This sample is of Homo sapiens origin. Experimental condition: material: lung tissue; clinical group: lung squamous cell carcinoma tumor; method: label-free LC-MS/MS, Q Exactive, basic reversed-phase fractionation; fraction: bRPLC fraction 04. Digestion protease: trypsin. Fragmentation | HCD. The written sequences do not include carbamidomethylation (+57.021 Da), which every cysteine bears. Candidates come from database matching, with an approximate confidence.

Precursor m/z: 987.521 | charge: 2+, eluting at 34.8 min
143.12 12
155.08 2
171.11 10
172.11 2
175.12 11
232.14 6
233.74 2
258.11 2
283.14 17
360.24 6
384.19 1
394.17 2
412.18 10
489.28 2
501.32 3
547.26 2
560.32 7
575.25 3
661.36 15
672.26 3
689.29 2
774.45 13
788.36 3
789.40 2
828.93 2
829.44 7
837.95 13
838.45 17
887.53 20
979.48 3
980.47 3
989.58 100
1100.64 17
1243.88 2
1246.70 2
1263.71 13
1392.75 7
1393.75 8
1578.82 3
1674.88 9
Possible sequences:
#1 GLEPGQEYNVLLTAEKGR, high
Mods: none
Matched intensity: 63%
Backbone bonds with an ion: 13 of 17
Protein's organism: Homo sapiens
Interpreted peaks:
- 175.12: y1
- 232.14: y2
- 360.24: y3
- 489.28: y4
- 560.32: y5
- 661.36: y6
- 774.45: y7
- 887.53: y8
- 1100.64: y10
- 1263.71: y11
- 1392.75: y12
- 1674.88: y15
- 837.95: y15^2
- 171.11: b2
- 829.44: y15-NH3^2
- 143.12: a2
- 155.08: internal-PG
- 258.11: internal-QE
- 283.14: internal-PGQ
- 412.18: internal-EPGQ
- 575.25: internal-PGQEY
- 689.29: internal-PGQEYN
- 838.45: y15^2 M+1
- 1393.75: y12 M+1